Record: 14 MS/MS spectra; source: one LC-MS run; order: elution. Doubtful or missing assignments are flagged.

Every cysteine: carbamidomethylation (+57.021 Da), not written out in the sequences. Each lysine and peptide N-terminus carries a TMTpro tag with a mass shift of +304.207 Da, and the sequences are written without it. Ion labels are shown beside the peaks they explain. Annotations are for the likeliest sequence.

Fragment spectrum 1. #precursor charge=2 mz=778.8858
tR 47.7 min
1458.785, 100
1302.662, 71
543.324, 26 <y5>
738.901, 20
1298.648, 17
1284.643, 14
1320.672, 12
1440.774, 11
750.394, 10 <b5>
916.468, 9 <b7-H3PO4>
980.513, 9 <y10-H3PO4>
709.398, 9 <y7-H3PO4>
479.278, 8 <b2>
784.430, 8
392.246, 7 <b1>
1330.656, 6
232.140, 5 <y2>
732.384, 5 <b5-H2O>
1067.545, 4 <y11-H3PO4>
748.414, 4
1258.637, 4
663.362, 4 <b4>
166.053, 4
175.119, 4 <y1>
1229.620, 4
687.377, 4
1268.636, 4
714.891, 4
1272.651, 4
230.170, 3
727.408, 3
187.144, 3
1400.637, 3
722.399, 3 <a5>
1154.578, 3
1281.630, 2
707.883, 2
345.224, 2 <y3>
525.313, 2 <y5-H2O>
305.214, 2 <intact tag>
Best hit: SSPSSPS(+79.97)PTLGR
Probability: 90%
Close rivals: SSPSS(+79.97)PSPTLGR (prob. 10%)
Molecular formula: C56[13C]7H107N16[15N]2O25P | Backbone bonds with an ion: 8 of 11 | Source protein: Transmembrane protein 245 (Tmem245, B1AZA5)

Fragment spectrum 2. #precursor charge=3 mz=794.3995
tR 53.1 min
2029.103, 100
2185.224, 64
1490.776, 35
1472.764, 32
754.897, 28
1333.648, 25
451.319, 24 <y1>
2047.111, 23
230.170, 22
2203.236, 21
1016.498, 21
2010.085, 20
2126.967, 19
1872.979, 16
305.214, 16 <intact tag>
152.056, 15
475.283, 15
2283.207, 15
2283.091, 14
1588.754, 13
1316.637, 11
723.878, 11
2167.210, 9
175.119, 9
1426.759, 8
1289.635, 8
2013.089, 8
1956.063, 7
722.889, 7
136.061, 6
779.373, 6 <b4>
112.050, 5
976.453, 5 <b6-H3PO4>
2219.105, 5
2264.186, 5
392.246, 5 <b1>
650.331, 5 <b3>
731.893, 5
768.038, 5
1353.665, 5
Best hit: SEEEQS(+79.97)SAS(+79.97)VKK
Probability: 35%
Close rivals: SEEEQS(+79.97)S(+79.97)ASVKK (prob. 35%); SEEEQSS(+79.97)AS(+79.97)VKK (prob. 15%)
Source protein: Heterogeneous nuclear ribonucleoproteins C1/C2 (Hnrnpc, Q9Z204)

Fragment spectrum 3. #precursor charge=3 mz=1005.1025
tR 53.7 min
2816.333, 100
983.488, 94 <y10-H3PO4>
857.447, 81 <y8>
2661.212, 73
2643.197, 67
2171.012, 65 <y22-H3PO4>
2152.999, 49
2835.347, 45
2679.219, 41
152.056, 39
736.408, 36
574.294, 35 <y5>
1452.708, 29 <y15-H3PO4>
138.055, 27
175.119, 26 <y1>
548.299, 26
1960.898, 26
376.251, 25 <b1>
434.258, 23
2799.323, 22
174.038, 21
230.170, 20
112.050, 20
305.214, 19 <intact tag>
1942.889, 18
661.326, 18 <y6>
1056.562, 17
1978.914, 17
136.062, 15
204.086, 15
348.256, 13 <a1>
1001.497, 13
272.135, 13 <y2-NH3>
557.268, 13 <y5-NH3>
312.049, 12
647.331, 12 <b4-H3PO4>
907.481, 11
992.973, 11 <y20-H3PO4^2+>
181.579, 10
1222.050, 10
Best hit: ASS(+79.97)DGEGTMSRPASVDGS(+79.97)PVSPSTNR
Probability: 45%
Close rivals: AS(+79.97)SDGEGTMSRPASVDGS(+79.97)PVSPSTNR (prob. 35%)

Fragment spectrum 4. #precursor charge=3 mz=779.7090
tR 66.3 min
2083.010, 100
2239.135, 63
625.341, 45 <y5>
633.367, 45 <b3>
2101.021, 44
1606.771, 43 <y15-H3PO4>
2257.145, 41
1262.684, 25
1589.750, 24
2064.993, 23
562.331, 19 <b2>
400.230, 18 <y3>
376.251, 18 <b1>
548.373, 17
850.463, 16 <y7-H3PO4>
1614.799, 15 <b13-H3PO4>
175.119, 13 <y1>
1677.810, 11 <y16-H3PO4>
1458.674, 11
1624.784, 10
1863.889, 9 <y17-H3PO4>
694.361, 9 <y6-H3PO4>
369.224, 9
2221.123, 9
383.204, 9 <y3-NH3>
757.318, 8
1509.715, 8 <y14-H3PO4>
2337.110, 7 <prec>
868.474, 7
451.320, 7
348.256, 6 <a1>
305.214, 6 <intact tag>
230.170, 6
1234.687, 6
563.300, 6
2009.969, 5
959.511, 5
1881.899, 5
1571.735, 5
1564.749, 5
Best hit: AWAPPASSMADRS(+79.97)PQPQR
Probability: 90%
Close rivals: AWAPPAS(+79.97)SMADRSPQPQR (prob. 5%)
Molecular formula: C91[13C]7H155N28[15N]2O32PS | Backbone bonds with an ion: 6 of 17 | Source protein: Synaptopodin (Synpo, Q8CC35)

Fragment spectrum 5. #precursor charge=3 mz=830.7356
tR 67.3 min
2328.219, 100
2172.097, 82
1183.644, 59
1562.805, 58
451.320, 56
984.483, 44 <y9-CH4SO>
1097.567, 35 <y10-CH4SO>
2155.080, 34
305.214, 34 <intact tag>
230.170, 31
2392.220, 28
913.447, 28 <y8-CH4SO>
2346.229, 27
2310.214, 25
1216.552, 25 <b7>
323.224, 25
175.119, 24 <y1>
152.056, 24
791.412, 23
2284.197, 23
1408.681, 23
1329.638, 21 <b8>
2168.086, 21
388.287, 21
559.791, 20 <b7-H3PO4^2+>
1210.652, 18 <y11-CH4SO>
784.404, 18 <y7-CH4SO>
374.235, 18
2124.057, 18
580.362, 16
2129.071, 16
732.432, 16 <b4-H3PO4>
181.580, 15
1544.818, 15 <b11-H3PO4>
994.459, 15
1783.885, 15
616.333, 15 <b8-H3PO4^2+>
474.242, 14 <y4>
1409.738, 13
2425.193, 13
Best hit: TRTS(+79.97)QEELLAEM(+15.99)VQGQNR
Probability: 60%
Close rivals: TRT(+79.97)SQEELLAEM(+15.99)VQGQNR (prob. 20%); T(+79.97)RTSQEELLAEM(+15.99)VQGQNR (prob. 5%)
Source protein: Zinc finger CCCH domain-containing protein 14 (Zc3h14, Q8BJ05)

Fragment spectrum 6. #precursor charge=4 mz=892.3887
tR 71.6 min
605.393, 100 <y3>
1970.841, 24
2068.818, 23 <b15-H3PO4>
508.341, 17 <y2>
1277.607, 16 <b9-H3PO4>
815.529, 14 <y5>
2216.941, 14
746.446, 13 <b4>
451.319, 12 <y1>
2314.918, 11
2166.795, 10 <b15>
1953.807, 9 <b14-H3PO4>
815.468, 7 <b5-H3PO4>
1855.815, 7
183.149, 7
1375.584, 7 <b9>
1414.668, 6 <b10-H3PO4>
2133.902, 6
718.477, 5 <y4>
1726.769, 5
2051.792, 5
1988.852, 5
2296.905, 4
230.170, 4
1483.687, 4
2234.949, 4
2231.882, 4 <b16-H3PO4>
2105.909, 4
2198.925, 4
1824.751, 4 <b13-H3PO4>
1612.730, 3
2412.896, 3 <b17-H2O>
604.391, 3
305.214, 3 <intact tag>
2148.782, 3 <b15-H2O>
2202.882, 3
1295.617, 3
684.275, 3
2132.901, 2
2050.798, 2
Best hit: GRLDS(+79.97)SEMDHS(+79.97)ENEDYTM(+15.99)SSPLPGK
Probability: 65%
Close rivals: GRLDSS(+79.97)EMDHS(+79.97)ENEDYTM(+15.99)SSPLPGK (prob. 30%)
Source protein: Sister chromatid cohesion protein PDS5 homolog B (Pds5b, Q4VA53)

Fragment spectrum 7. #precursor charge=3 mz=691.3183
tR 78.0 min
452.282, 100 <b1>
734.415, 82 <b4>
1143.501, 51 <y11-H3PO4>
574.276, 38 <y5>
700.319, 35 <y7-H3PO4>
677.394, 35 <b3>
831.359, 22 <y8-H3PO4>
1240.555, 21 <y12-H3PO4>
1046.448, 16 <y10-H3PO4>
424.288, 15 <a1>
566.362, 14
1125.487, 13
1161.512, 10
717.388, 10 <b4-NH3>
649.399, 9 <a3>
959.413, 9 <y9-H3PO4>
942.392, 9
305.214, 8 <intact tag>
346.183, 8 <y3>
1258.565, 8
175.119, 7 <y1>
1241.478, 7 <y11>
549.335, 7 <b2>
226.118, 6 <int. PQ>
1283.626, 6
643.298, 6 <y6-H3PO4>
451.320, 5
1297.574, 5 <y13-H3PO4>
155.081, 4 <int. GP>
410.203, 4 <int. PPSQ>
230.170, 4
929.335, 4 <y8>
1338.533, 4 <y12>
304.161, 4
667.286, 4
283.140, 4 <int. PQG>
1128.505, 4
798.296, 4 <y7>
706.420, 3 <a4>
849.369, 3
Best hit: FPQGPPSQMGS(+79.97)PMGNR
Probability: 99%
Molecular formula: C79[13C]7H136N23[15N]2O28PS2 | Backbone bonds with an ion: 10 of 15 | Source protein: Paraspeckle component 1 (Pspc1, Q8R326)

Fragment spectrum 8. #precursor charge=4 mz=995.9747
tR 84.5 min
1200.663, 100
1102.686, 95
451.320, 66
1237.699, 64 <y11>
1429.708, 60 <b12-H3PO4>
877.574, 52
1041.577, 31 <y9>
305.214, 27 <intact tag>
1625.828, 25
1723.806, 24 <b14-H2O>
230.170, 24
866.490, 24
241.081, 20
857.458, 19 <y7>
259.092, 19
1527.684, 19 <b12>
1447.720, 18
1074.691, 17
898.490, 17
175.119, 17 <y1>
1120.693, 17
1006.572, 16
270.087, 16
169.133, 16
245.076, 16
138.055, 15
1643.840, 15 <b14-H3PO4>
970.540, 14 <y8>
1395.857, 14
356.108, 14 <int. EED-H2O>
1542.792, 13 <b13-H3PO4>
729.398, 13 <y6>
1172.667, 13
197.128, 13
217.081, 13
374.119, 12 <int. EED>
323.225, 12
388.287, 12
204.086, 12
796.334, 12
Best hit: RGNNSAVGS(+79.97)NADLTIEEDEEEEPVALQQAQQVR
Probability: 50%
Close rivals: RGNNS(+79.97)AVGSNADLTIEEDEEEEPVALQQAQQVR (prob. 35%)
Source protein: Caveolae-associated protein 2 (Cavin2, Q63918)

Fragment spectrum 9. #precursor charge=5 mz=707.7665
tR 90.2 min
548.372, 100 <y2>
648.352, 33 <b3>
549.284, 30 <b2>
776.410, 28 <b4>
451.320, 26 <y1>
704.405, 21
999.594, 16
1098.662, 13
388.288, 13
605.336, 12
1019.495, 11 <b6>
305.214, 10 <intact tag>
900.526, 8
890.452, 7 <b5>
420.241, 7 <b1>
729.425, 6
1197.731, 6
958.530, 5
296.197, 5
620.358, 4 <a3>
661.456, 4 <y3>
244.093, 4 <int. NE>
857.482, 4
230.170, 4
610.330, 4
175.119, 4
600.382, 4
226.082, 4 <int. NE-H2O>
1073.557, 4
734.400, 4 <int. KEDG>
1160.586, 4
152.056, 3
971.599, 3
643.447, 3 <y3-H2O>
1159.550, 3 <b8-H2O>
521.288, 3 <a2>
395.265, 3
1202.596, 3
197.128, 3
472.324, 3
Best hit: DEVQNEGTAAESDS(+79.97)PLKEDGLLPK
Probability: 60%
Close rivals: DEVQNEGTAAES(+79.97)DSPLKEDGLLPK (prob. 15%); DEVQNEGT(+79.97)AAESDSPLKEDGLLPK (prob. 10%)
Source protein: Cell cycle and apoptosis regulator protein 2 (Ccar2, Q8VDP4)

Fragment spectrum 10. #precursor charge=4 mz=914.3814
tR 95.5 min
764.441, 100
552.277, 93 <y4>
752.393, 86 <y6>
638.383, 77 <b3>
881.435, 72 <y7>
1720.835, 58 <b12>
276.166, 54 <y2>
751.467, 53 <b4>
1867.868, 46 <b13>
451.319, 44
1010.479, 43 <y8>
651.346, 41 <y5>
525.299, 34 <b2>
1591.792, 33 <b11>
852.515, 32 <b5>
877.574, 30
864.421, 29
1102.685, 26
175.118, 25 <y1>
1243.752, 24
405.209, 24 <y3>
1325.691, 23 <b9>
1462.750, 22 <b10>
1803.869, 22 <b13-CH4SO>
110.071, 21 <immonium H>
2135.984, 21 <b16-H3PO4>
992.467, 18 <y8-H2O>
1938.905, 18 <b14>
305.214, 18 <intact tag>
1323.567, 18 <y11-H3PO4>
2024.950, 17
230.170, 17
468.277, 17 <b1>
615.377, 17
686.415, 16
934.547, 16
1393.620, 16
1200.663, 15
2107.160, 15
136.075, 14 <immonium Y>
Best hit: YGLLTNTEEHEEM(+15.99)AS(+79.97)QDS(+79.97)EEETVFETR
Probability: 99%
Molecular formula: C140[13C]7H227N35[15N]2O65P2S | Backbone bonds with an ion: 19 of 26 | Source protein: Protein FAM174C (Fam174c, Q9DAZ5)

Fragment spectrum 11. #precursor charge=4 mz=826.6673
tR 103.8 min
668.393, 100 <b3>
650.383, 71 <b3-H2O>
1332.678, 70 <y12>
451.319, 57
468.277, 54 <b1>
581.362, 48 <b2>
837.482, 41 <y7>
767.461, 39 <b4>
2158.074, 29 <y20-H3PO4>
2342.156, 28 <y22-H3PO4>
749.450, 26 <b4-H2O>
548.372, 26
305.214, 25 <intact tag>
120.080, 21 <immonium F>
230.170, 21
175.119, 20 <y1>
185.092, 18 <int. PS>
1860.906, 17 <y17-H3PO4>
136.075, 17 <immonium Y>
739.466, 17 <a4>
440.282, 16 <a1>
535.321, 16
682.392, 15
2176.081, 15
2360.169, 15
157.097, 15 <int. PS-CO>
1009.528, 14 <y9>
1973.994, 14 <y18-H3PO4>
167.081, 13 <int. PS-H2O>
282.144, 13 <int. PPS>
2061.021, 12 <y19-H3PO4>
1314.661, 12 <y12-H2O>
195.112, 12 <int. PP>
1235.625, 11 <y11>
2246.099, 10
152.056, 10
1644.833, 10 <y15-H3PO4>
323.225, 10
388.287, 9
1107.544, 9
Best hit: YLSVPPSPSISESRS(+79.97)PPEGDTTLFLSR
Probability: 60%
Close rivals: YLSVPPS(+79.97)PSISESRSPPEGDTTLFLSR (prob. 20%); YLSVPPSPSISES(+79.97)RSPPEGDTTLFLSR (prob. 10%)
Source protein: Death-inducer obliterator 1 (Dido1, Q8C9B9)

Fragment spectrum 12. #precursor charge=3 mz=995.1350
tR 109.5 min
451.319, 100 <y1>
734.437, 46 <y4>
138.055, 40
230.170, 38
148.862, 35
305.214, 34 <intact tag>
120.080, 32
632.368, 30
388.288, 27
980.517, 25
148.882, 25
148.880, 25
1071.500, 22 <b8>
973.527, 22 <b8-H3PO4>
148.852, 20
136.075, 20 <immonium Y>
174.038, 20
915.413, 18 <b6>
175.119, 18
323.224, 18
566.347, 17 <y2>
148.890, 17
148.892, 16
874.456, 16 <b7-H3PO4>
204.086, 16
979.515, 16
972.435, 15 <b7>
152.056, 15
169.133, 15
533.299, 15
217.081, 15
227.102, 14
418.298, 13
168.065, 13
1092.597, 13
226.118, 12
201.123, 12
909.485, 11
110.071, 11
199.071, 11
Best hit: SES(+79.97)GGLGVSM(+15.99)VEYVLSSS(+79.97)PADK
Probability: 30%
Close rivals: S(+79.97)ESGGLGVSM(+15.99)VEYVLSSS(+79.97)PADK (prob. 15%); SES(+79.97)GGLGVSM(+15.99)VEYVLS(+79.97)SSPADK (prob. 15%); SES(+79.97)GGLGVSM(+15.99)VEYVLSS(+79.97)SPADK (prob. 10%)

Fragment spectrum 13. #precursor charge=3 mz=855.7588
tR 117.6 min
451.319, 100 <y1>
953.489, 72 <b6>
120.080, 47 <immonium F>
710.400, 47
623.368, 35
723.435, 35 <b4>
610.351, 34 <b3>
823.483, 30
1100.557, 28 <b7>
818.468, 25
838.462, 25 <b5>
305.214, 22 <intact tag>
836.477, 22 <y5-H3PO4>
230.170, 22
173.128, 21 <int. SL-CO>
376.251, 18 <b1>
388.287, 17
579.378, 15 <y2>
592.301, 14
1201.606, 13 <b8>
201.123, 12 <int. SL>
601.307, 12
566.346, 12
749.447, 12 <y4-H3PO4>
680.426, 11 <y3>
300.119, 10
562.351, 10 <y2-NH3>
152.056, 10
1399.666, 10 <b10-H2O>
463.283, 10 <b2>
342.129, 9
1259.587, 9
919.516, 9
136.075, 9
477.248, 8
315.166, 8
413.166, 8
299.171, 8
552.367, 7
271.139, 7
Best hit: ASFLDDFTESLTSS(+79.97)TQK
Probability: 65%
Close rivals: ASFLDDFTESLTS(+79.97)STQK (prob. 25%)

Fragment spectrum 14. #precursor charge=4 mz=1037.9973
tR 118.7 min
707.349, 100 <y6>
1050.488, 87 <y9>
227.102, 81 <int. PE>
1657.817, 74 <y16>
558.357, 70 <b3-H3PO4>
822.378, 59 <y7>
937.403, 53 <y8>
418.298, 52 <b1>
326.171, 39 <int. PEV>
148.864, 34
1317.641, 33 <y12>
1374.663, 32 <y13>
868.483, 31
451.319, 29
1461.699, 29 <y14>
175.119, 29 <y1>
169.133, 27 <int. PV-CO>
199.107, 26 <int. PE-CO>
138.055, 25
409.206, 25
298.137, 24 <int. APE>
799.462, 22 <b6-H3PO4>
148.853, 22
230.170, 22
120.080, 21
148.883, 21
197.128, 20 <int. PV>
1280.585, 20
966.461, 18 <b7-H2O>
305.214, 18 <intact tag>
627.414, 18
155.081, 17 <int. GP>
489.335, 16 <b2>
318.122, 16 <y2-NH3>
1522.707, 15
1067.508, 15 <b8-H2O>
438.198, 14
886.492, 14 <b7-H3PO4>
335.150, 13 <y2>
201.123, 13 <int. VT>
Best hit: LAS(+79.97)PSGSTSS(+79.97)GLEVVAPEVTSAPVSGPGILDDSATICR
Probability: 20%
Close rivals: LAS(+79.97)PSGSTS(+79.97)SGLEVVAPEVTSAPVSGPGILDDSATICR (prob. 15%); LAS(+79.97)PSGST(+79.97)SSGLEVVAPEVTSAPVSGPGILDDSATICR (prob. 15%); LAS(+79.97)PSGS(+79.97)TSSGLEVVAPEVTSAPVSGPGILDDSATICR (prob. 15%)

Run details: Species of origin: Mus musculus. Cleaved with trypsin. Measurements were performed with Orbitrap Fusion Lumos as the instrument.